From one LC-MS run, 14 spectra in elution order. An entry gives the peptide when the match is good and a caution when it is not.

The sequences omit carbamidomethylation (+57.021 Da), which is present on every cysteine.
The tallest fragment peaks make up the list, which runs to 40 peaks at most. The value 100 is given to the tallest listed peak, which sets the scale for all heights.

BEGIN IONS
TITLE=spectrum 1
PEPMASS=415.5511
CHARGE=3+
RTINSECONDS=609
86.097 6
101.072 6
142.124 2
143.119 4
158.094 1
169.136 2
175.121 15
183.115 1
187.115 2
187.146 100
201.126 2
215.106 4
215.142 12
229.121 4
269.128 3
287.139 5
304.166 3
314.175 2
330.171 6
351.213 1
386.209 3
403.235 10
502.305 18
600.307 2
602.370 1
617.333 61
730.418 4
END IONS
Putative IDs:
1. EAVEDGPRPFK (confidence 0.50)
Labelled peaks:
- 351.213: y6++

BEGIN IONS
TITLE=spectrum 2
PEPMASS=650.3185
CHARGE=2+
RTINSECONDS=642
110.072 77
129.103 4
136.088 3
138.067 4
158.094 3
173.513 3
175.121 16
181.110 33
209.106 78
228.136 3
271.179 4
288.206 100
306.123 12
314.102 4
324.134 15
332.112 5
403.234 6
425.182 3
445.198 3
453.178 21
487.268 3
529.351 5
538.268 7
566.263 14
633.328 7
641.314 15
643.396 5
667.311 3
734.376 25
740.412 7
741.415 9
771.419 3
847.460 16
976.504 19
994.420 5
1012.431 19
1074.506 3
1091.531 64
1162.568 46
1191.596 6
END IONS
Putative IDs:
1. HADEITTEDLR (confidence 0.99)
Labelled peaks:
- 288.206: y2+
- 209.106: b2+
- 110.072: immonium H
- 1091.531: y9+
- 1162.568: y10+
- 181.110: a2+
- 734.376: y6+
- 453.178: b4+
- 976.504: y8+
- 1012.431: b9+
- 175.121: y1+
- 847.460: y7+
- 641.314: p-H2O++
- 324.134: b3+
- 566.263: b5+
- 306.123: b3-H2O+
- 538.268: a5+
- 633.328: y5+
- 403.234: y3+
- 994.420: b9-H2O+
- 271.179: y2-NH3+
- 667.311: b6+
- 425.182: a4+
- 1074.506: y9-NH3+
- 158.094: y1-NH3+

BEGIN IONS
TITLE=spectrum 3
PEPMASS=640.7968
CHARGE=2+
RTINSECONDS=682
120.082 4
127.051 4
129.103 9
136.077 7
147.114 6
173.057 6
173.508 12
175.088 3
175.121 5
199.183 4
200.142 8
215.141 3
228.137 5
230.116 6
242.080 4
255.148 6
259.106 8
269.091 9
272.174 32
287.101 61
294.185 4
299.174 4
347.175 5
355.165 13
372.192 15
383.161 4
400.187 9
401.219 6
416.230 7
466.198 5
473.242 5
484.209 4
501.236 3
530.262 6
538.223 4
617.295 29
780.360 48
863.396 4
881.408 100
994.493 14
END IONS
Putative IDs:
1. N[Deamidated]GNITYSEEPR (confidence 0.95)
Labelled peaks:
- 881.408: y7+
- 287.101: b3+
- 780.360: y6+
- 272.174: y2+
- 617.295: y5+
- 372.192: a4+
- 994.493: y8+
- 400.187: b4+
- 269.091: b3-H2O+
- 259.106: a3+
- 200.142: NI-CO internal
- 136.077: immonium Y
- 401.219: y3+
- 173.057: b2+
- 530.262: y4+
- 255.148: y2-NH3+
- 228.137: NI internal
- 473.242: a5+
- 175.121: y1+
- 383.161: b4-NH3+
- 484.209: b5-NH3+
- 863.396: y7-H2O+
- 501.236: b5+
- 215.141: IT internal

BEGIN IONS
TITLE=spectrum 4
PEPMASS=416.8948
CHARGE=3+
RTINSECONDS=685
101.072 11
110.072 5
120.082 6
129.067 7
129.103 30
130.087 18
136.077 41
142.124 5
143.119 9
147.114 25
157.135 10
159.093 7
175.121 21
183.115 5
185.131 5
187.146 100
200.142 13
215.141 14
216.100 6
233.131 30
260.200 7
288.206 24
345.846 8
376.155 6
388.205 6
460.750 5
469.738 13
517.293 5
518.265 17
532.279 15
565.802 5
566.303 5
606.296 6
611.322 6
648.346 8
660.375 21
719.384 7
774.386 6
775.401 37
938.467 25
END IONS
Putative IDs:
1. TNLDRPEYLK (confidence 0.85)
Labelled peaks:
- 136.077: immonium Y
- 129.103: y1-H2O+
- 147.114: y1+
- 130.087: y1-NH3+
- 260.200: y2+
- 216.100: b2+
- 566.303: y9-NH3++ iso1
- 517.293: y8++
- 460.750: y7++
- 565.802: y9-NH3++

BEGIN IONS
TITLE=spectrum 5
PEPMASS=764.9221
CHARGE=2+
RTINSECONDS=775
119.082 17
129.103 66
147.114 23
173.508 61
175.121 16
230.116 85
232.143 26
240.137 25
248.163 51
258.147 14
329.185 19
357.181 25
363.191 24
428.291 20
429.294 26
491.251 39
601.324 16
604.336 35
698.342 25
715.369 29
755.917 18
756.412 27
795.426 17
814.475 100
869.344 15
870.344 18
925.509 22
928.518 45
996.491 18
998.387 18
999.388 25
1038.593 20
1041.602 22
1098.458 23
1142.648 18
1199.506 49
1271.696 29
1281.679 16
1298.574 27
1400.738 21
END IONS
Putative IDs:
1. KEETLNPIIQDTK (confidence 0.99)
Labelled peaks:
- 814.475: y7+
- 129.103: y1-H2O+
- 248.163: y2+
- 928.518: y8+
- 491.251: y4+
- 604.336: y5+
- 715.369: b6+
- 1271.696: y11+
- 756.412: p-NH3++
- 357.181: IQD internal
- 698.342: b6-NH3+
- 240.137: b2-H2O+
- 363.191: y3+
- 147.114: y1+
- 1041.602: y9+
- 925.509: b8+
- 1400.738: y12+
- 1038.593: b9+
- 329.185: TLN internal
- 755.917: p-H2O++
- 1142.648: y10+
- 601.324: b5+
- 1281.679: b11+
- 258.147: b2+

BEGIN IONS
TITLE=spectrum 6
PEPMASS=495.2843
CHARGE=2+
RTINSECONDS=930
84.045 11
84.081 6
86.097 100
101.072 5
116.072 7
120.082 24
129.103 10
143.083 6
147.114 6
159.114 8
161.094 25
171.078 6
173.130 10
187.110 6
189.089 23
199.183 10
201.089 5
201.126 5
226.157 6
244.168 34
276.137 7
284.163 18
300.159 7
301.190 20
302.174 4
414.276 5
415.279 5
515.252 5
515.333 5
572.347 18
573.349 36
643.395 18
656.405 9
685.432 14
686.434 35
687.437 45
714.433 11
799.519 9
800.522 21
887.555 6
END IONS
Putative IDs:
1. AGFAGAALGVR (confidence 0.45)
Labelled peaks:
- 86.097: immonium L/I
- 120.082: immonium F
- 643.395: y7+
- 714.433: y8+
- 276.137: b3+
- 101.072: a2+
- 515.333: y5+

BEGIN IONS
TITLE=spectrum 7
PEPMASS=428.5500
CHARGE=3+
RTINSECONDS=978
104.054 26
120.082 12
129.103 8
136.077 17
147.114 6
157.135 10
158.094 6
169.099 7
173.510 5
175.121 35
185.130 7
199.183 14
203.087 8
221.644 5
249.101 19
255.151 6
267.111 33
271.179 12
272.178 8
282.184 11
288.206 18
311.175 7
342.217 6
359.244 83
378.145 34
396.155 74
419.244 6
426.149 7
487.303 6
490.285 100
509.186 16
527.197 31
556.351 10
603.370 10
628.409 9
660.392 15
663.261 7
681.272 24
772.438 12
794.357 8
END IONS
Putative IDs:
1. EHEMPGLMAIR (confidence 0.99)
Labelled peaks:
- 490.285: y4+
- 359.244: y3+
- 396.155: b3+
- 175.121: y1+
- 378.145: b3-H2O+
- 267.111: b2+
- 527.197: b4+
- 104.054: immonium M
- 681.272: b6+
- 249.101: b2-H2O+
- 288.206: y2+
- 509.186: b4-H2O+
- 660.392: y6+
- 271.179: y2-NH3+
- 603.370: y5+
- 157.135: AI-CO internal
- 794.357: b7+
- 203.087: MA internal
- 663.261: b6-H2O+
- 185.130: AI internal
- 342.217: y3-NH3+
- 158.094: y1-NH3+

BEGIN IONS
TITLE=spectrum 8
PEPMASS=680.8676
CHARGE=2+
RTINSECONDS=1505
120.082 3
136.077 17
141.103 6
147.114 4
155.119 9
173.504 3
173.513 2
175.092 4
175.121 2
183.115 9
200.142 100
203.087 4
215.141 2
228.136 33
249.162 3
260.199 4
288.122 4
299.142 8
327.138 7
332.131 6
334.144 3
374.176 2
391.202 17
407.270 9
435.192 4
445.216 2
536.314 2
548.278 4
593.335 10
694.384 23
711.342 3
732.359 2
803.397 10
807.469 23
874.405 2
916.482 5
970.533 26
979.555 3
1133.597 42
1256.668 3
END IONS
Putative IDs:
1. NIYYITGEFLK (confidence 0.75)
Labelled peaks:
- 200.142: a2+
- 1133.597: y9+
- 228.136: b2+
- 970.533: y8+
- 694.384: y6+
- 807.469: y7+
- 391.202: b3+
- 136.077: immonium Y
- 593.335: y5+
- 407.270: y3+
- 299.142: YY-CO internal
- 327.138: YY internal
- 288.122: TGE internal
- 435.192: TGEF internal
- 147.114: y1+
- 260.199: y2+
- 120.082: immonium F
- 334.144: GEF internal
- 215.141: IT internal
- 536.314: y4+
- 374.176: b3-NH3+

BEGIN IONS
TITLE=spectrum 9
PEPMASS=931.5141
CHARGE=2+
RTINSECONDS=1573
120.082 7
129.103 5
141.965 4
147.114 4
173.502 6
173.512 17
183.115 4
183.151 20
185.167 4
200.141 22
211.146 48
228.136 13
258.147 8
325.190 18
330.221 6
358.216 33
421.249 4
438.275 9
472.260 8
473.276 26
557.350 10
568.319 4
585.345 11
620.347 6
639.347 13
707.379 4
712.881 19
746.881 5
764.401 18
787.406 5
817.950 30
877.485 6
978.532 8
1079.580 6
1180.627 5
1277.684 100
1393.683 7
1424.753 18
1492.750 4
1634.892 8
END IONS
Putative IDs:
1. NLPLFPTTTIGSFPQTK (confidence 0.99)
Labelled peaks:
- 1277.684: y12+
- 211.146: LP internal
- 358.216: PLF internal
- 817.950: y15++
- 473.276: y4+
- 200.141: a2+
- 183.151: LP-CO internal
- 712.881: y13++
- 325.190: b3+
- 764.401: y7+
- 1424.753: y13+
- 228.136: b2+
- 639.347: y12++
- 585.345: b5+
- 557.350: a5+
- 438.275: b4+
- 1634.892: y15+
- 978.532: y9+
- 258.147: IGS internal
- 120.082: immonium F
- 620.347: y5+
- 877.485: y8+
- 1079.580: y10+
- 1180.627: y11+
- 129.103: y1-H2O+
- 707.379: y6+
- 421.249: b4-NH3+
- 568.319: b5-NH3+
- 147.114: y1+

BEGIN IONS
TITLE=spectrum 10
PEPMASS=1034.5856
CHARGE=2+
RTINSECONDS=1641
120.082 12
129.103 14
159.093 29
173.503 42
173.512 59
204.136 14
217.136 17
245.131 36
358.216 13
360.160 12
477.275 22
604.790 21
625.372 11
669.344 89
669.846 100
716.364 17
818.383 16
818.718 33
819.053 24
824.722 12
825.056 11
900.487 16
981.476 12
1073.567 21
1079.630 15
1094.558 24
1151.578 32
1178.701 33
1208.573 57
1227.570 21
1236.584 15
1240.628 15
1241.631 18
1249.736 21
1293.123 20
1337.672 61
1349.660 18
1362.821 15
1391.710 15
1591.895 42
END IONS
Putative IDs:
1. IALSRPNVEVVALNDPFIT (confidence 0.90)
Labelled peaks:
- 1591.895: b15+
- 1178.701: b11+
- 477.275: y4+
- 1249.736: b12+
- 1362.821: b13+
- 1079.630: b10+
- 120.082: immonium F
- 625.372: b12++

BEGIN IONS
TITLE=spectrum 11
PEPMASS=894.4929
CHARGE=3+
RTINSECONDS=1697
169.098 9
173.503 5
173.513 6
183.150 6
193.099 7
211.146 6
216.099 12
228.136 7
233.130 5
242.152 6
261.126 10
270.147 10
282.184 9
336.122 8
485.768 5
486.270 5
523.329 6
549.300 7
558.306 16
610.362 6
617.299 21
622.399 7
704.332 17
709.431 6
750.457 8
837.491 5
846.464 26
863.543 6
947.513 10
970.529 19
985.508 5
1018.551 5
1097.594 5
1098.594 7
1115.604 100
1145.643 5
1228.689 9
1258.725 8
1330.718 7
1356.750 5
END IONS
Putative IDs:
1. GYDPLASPALLQVQIPATPTSLETAK (confidence 0.90)
Labelled peaks:
- 1115.604: y11+
- 846.464: y8+
- 617.299: b6+
- 704.332: b7+
- 558.306: y11++
- 947.513: y9+
- 270.147: PAT internal
- 169.098: PA internal
- 282.184: PLA internal
- 1228.689: y12+
- 336.122: b3+
- 1098.594: b11+
- 228.136: QV internal
- 622.399: PALLQV internal
- 549.300: y11-H2O++
- 193.099: a2+
- 523.329: PALLQ internal
- 242.152: LQ internal
- 211.146: PL internal
- 183.150: PL-CO internal
- 1018.551: y10+
- 985.508: b10+
- 1356.750: y13+
- 1097.594: y11-H2O+

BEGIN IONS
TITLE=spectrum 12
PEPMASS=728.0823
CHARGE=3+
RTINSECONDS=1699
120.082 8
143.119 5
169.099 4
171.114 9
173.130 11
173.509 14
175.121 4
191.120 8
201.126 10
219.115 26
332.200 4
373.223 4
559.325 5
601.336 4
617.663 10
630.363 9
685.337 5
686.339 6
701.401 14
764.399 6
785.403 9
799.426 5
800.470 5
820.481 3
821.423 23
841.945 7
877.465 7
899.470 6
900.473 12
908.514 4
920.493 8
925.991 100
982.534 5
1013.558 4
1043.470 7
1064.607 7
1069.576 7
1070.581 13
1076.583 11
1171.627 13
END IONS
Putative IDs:
1. TVVDTPPVVVVGVVGYVETPR (confidence 0.90)
Labelled peaks:
- 821.423: y7+
- 1076.583: y10+
- 173.130: a2+
- 201.126: b2+
- 920.493: y8+
- 764.399: y6+
- 175.121: y1+
- 908.514: b9+
- 373.223: y3+
- 601.336: y5+

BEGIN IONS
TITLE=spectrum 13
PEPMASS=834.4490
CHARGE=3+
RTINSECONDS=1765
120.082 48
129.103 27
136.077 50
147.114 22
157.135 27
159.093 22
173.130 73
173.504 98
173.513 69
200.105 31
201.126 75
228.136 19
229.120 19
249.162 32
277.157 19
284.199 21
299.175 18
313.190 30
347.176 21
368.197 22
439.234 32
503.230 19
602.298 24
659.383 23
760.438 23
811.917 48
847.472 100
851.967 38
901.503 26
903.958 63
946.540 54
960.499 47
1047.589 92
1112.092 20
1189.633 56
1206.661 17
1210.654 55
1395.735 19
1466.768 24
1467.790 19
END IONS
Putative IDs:
1. GLIAAGVIPSPFEYADIVTTTTHK (confidence 0.60)
Labelled peaks:
- 903.958: y16++
- 136.077: immonium Y
- 811.917: y14++
- 120.082: immonium F
- 960.499: y17++
- 200.105: AAG internal
- 313.190: IAAG internal
- 129.103: y1-H2O+
- 368.197: y3-NH3+
- 147.114: y1+
- 284.199: b3+
- 228.136: AGV internal
- 299.175: AAGV internal

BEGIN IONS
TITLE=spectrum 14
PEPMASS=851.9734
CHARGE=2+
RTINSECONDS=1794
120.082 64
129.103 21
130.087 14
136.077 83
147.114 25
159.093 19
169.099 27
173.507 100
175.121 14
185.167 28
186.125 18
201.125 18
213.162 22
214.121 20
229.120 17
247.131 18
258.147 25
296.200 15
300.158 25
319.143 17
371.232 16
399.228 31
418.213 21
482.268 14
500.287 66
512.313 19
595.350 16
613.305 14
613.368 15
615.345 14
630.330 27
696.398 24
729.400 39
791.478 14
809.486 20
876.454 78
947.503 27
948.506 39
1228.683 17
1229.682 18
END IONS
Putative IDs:
1. LGEVITTIPTIGFNVE (confidence 0.90)
Labelled peaks:
- 876.454: y8+
- 120.082: immonium F
- 399.228: b4+
- 630.330: PTIGFN internal
- 300.158: b3+
- 696.398: b7-H2O+
- 418.213: GFNV internal
- 809.486: b8-H2O+
- 512.313: b5+
- 247.131: y2+
- 319.143: GFN internal
- 229.120: y2-H2O+
- 371.232: a4+
- 595.350: b6-H2O+

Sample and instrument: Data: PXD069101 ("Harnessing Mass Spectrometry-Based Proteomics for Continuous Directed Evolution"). Taxon: Saccharomyces cerevisiae. Recorded for this sample: method: nano C18 LC, Orbitrap Fusion DDA, label-free. Proteins were cut into peptides with trypsin. Fragmentation method: HCD.